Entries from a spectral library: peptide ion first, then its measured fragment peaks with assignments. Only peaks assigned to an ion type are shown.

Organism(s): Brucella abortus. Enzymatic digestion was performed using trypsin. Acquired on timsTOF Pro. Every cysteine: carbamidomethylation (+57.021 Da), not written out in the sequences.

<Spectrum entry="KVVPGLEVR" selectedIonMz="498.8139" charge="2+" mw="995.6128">
<mz>257.160 274.186 299.245 309.227 327.241 385.235 397.211 403.225 490.305 516.316 573.334 653.368 670.388 751.435 769.458 868.526</mz>
<I>1 4 4 5 6 2 2 1 4 1 14 6 100 3 35 16</I>
<ion>"y_2-NH3" "y_2" "a_3" "b_3-H2O" "b_3" "y_7++" "int(PGLE)" "y_3" "prec-NH3++" "y_4" "y_5" "y_6-NH3" "y_6" "y_7-H2O" "y_7" "y_8"</ion>
</Spectrum>
Confidence: confident, 99%